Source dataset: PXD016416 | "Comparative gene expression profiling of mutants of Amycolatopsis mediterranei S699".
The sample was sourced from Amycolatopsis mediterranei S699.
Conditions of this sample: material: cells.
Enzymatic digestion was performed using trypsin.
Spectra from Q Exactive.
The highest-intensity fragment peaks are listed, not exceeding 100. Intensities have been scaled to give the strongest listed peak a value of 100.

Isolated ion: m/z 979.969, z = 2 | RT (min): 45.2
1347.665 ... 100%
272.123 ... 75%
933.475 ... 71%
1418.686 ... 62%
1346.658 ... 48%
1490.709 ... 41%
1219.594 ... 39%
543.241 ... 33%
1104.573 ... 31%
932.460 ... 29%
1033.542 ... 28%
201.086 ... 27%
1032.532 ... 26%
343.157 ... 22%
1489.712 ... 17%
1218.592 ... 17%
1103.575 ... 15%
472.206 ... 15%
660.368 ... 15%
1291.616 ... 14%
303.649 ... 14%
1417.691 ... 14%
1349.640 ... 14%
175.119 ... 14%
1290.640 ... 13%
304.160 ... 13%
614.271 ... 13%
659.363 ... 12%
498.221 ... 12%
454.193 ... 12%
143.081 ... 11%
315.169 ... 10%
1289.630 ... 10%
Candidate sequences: {"AAEAEAAGADAVGTDELIER": "99%"}
Calculated monoisotopic mass: 1957.9229 Da
Cleavages seen: 10 of 19
Source protein: Large ribosomal subunit protein uL1 (rplA, A0A9R0NR46)
Residues: 84-103
Organism: Amycolatopsis mediterranei
Neutral mass: 1957.923 Da
Stretches of unproven order: G8-V12, G13-D15, E16-I18
Matched peaks:
272.123: b3
543.241: b6
932.460: y8
343.157: b4
472.206: b5
175.119: y1
304.160: y2
614.271: b7
659.363: y5
454.193: b5-H2O
143.081: b2